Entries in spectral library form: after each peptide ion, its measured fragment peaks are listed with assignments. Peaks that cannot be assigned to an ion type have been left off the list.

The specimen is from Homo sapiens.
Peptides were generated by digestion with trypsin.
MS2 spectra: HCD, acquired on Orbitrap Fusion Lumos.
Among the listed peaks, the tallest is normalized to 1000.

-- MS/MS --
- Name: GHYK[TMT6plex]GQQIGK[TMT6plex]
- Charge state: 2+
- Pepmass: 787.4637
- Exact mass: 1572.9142
(195.087, 312) b2, (230.169, 1000) cleaved tag, (358.150, 202) b3, (376.274, 207) y1, (416.269, 115) y2-17, (433.296, 662) y2
(546.381, 354) y3, (608.890, 358) y7^2, (657.408, 125) y4-17, (674.437, 209) y4, (687.413, 159) a4, (690.422, 961) y8^2
(715.406, 384) b4, (758.950, 200) y9^2, (778.454, 130) p-18^2, (778.950, 288) p-17^2, (802.501, 105) y5, (859.518, 688) y6
(872.485, 92) a6, (900.484, 305) b6, (1028.543, 502) b7, (1141.626, 340) b8, (1198.655, 99) b9
Confidence: 99%

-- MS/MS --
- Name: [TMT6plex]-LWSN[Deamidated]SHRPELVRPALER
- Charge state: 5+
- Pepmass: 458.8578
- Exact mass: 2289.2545
(110.071, 131) imm H, (159.092, 721) imm W, (175.119, 333) y1, (230.170, 615) cleaved tag, (315.260, 377) a1, (343.255, 819) b1
(445.933, 209) y11^3, (477.298, 213) y8^2, (488.281, 130) y4, (491.620, 468) y12^3, (520.630, 1000) y13^3, (529.332, 231) b2
(558.972, 586) y14^3, (585.334, 518) y5, (587.983, 633) y15^3, (590.345, 644) y10^2, (598.355, 94) b3-18, (616.363, 111) b3
(659.882, 112) y11-17^2, (731.390, 231) b4
Confidence: 98%